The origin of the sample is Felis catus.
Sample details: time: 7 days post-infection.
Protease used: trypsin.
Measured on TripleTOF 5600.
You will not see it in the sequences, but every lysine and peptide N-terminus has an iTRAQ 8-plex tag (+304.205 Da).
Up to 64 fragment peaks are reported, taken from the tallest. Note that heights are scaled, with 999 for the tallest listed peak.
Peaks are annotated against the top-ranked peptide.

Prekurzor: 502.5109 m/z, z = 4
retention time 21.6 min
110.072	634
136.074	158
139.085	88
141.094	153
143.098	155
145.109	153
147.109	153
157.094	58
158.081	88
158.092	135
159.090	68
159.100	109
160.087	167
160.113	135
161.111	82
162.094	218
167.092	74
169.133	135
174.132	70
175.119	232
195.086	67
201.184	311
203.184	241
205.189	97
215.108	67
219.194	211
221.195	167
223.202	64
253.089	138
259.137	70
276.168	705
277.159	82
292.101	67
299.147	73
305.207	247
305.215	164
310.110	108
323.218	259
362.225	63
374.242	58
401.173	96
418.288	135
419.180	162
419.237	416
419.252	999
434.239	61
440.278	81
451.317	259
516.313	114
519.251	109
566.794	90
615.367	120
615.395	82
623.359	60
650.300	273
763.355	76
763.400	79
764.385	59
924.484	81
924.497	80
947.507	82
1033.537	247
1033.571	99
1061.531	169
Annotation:
immonium H: 110.07
y1-NH3: 158.09
y1: 175.12
y2-NH3: 259.14
y2: 276.17
intact tag: 305.22
b1: 419.25
b2: 516.31
y4: 519.25
b3: 615.37
y5: 650.30
y8: 947.51
Top candidate: NPVHNGHALLMQDTR (fairly confident)
Calculated mass: 2006.0423 Da | Explained intensity: 35% | Bonds covered: 8 of 14 | Taxon: Felis catus | Neutral mass: 2006.014 Da | Order not shown by the fragments: H4-H7, A8-L10, Q12-D13